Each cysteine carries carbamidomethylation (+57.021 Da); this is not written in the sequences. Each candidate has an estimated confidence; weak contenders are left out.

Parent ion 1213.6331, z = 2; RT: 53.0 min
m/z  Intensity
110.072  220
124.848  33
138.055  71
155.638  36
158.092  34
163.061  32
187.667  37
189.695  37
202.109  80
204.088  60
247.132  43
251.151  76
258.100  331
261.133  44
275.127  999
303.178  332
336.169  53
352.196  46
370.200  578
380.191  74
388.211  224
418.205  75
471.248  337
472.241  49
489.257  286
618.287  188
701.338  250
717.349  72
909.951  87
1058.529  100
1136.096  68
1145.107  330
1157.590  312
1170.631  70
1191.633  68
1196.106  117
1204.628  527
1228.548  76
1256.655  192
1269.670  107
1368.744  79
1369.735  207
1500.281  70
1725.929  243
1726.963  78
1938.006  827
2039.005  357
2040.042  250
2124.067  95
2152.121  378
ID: HHLTPDNQ[Deamidated]LLVVQNVVAEDAGR [about even]; alternatively HHLTPDN[Deamidated]QLLVVQNVVAEDAGR [about even]
Source protein: Leucine-rich repeats and immunoglobulin-like domains protein 1 (LRIG1, Q96JA1); Observed mass: 2425.252 Da
Fragment ions, assuming the first:
- 303.178: y3
- 418.205: y4
- 618.287: y6
- 717.349: y7
- 1058.529: y10
- 1157.590: y11
- 1256.655: y12
- 1369.735: y13
- 1725.929: y16
- 1938.006: y18
- 2039.005: y19
- 2152.121: y20
- 1145.107: y21²⁺
- 275.127: b2
- 388.211: b3
- 489.257: b4
- 701.338: b6
- 1269.670: b11
- 1368.744: b12
- 2124.067: b19
- 158.092: y1-NH3
- 1136.096: y21-H2O²⁺
- 370.200: b3-H2O
- 471.248: b4-H2O
- 247.132: a2
- 1204.628: prec-H2O²⁺
- 251.151: int(HL)
- 352.196: int(HLT)
- 110.072: imm(H)

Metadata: Sample organism: Homo sapiens. Digestion enzyme: trypsin. Dissociation method: HCD.